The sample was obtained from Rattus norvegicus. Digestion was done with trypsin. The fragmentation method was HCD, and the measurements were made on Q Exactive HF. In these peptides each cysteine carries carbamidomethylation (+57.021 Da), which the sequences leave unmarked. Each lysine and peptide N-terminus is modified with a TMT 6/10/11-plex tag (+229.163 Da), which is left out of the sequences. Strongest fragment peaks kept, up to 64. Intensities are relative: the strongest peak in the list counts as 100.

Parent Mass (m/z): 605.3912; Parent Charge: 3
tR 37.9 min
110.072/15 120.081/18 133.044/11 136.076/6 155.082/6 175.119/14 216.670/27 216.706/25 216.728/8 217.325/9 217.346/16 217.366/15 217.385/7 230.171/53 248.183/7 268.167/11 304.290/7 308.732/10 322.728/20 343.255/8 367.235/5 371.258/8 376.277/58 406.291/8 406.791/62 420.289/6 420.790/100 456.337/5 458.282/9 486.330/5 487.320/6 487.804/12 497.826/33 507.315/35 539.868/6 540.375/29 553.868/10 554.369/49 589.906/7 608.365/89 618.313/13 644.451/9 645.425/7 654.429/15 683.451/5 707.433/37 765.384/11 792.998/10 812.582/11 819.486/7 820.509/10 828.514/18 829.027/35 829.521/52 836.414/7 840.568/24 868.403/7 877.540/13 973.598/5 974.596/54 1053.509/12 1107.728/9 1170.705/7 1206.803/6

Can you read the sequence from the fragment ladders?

Precursor: m/z 605.3912; charge: 3+; neutral mass: 1813.152 Da.

The y ladder begins at 19.018 (water plus a proton) and is read from the C-terminus:
y1 376.277: +357.259 = K(+229.16)
y2 507.315: +131.038 = M
y3 608.365: +101.050 = T
y4 707.433: +99.068 = V
y5 820.509: +113.076 = L/I
y6 877.540: +57.031 = G
y7 974.596: +97.056 = P
y9 1170.705: +196.109 = a mass that would fit P + V
Mass difference, last y ion to MH+: 643.45 = a mass that would fit G + K(+229.16), after taking off the terminal +229.16

Here is the b series, read from the N-terminus and starting from a proton (1.007):
b2 644.451: +643.444 = a mass that would fit G + K(+229.16), after taking off the terminal +229.16
b4 840.568: +196.117 = a mass that would fit P + V
b ion 1107.728: +267.160 = unidentified residues
b ion 1206.803: +99.075 = V
The last b ion falls 589.35 short of MH+ minus water, which corresponds to unidentified residues

Combined: [643.444][196.117]PGLVTMK. These steps give only the mass of each gap. L is written for L/I.

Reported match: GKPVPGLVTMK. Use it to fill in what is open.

The gap of 643.444 is [TMT6plex]-GK[TMT6plex], calculated 643.442.
The gap of 196.117 is PV, calculated 196.121.
Total: 1813.147 Da calculated, 1813.152 Da from the precursor.

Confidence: 0.99
Explained peaks: internal PG at 155.082, whole tag at 230.171, internal PGL at 268.167, b2^2 at 322.728, internal VPGL at 367.235, b3^2 at 371.258, y1 at 376.277, b4^2 at 420.790, y7^2 at 487.804, b6^2 at 497.826, y2 at 507.315, b7^2 at 554.369, y3 at 608.365, b2 at 644.451, b9-H2O^2 at 645.425, b9^2 at 654.429, y4 at 707.433, a4 at 812.582, y5 at 820.509, b4 at 840.568, y6 at 877.540, y7 at 974.596, b7 at 1107.728, y9 at 1170.705, b8 at 1206.803